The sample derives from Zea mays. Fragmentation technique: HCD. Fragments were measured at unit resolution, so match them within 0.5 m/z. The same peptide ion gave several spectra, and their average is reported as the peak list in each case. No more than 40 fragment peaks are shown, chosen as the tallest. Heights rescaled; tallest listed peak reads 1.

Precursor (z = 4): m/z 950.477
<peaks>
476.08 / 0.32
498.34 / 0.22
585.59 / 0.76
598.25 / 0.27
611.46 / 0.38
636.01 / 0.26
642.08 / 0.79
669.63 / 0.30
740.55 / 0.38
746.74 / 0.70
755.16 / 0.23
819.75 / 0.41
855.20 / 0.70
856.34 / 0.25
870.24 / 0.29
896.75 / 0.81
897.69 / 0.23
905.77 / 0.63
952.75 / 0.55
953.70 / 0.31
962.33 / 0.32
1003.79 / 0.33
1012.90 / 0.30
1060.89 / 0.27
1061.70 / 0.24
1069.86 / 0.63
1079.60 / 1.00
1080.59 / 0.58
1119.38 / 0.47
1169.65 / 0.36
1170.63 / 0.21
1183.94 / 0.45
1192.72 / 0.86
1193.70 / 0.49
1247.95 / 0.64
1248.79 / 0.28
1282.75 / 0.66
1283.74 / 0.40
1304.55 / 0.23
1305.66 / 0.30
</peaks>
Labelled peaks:
y8+	1079.60
y9+	1192.72
b12++ or b18+++	642.08
b11++	585.59
b16++	855.20
b21+++	746.74
b12+	1282.75
b23++	1247.95
b20++	1069.86
b17++	905.77
y8+ iso1	1080.59
y9+ iso1	1193.70
b21++	1119.38
b22++	1183.94
b15++	819.75
b12+ iso1	1283.74
y5+	740.55
y4+	611.46
b11+	1169.65
y7++	476.08
b18++	962.33
b19++	1012.90
y10+	1305.66
b24+++	870.24
b20-H2O++	1060.89
b24++	1304.55
b14++	755.16
y3+	498.34
b11+ iso1	1170.63
Call: SRELLSSGHSDIPEEATLTNVEQLLEPLELC(cam)YR
Chance of being right: 0.99
Alternatives: -
Chemical formula: C163H264N44O58S; Matched intensity: 79%; Backbone bonds with an ion: 18 of 32; Order not shown by the fragments: S1-D11, P13-E14, P27-L28, C31-R33